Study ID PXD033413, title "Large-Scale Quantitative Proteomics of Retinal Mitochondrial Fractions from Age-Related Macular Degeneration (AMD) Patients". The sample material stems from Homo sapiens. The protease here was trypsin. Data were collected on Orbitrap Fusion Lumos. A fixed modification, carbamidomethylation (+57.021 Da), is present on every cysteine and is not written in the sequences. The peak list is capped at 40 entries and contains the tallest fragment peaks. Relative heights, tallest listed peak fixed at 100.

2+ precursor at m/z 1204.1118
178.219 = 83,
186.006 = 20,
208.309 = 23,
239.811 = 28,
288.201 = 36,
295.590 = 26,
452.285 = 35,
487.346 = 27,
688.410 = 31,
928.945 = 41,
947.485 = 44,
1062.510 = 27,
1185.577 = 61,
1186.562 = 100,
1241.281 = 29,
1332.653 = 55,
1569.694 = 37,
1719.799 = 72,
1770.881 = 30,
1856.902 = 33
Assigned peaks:
- 288.201: y2 +IR
- 947.485: y8
- 1062.510: y9 +D
- 1332.653: y13
- 1719.799: y17
- 1856.902: y18 +H
- 928.945: y18^2
- 452.285: b5
- 688.410: b7 +VH
What it could be:
#1 PVIAAVHGGCIGGGVDLVTACDIR | 0.90
Chemical formula: C102H171N31O32S2